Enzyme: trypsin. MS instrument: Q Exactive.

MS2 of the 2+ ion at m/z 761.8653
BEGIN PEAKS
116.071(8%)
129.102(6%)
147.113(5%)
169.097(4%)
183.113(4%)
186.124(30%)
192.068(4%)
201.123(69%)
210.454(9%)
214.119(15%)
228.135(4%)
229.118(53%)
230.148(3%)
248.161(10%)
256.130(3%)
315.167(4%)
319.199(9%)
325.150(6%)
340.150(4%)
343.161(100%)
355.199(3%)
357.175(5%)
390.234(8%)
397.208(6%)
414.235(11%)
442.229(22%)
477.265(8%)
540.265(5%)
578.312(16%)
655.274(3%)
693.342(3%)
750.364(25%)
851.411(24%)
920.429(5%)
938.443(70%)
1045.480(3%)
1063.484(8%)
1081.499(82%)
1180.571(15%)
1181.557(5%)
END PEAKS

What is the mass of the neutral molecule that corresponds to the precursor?
1521.716 Da, obtained as 2 × (m/z − 1.00728).

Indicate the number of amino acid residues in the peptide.
Residues: 15.

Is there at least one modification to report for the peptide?
Yes, the peptide bears methylation on E5.

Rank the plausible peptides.
DLNVE[Methyl]STGDTSAATK
Reliability: 90%

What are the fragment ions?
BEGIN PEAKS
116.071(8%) [?]
129.102(6%) [y1-H2O]
147.113(5%) [y1]
169.097(4%) [?]
183.113(4%) [?]
186.124(30%) [NV-CO internal]
192.068(4%) [?]
201.123(69%) [a2]
210.454(9%) [?]
214.119(15%) [NV internal]
228.135(4%) [LN internal]
229.118(53%) [b2]
230.148(3%) [y2-H2O]
248.161(10%) [y2]
256.130(3%) [?]
315.167(4%) [a3]
319.199(9%) [y3]
325.150(6%) [b3-H2O]
340.150(4%) [?]
343.161(100%) [b3]
355.199(3%) [?]
357.175(5%) [NVE[Methyl] internal]
390.234(8%) [y4]
397.208(6%) [?]
414.235(11%) [a4]
442.229(22%) [b4]
477.265(8%) [y5]
540.265(5%) [?]
578.312(16%) [y6]
655.274(3%) [?]
693.342(3%) [y7]
750.364(25%) [y8]
851.411(24%) [y9]
920.429(5%) [y10-H2O]
938.443(70%) [y10]
1045.480(3%) [?]
1063.484(8%) [y11-H2O]
1081.499(82%) [y11]
1180.571(15%) [y12]
1181.557(5%) [?]
END PEAKS

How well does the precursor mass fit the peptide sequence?
Theoretical m/z 761.8652; mass error +0.1 ppm.

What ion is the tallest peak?
m/z 343.161 corresponds to b3, i.e. the first 3 residues (DLN), charge 1+.

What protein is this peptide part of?
Large ribosomal subunit protein uL18 (rplR, P46899), residues 62 to 76.

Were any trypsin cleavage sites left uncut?
Zero.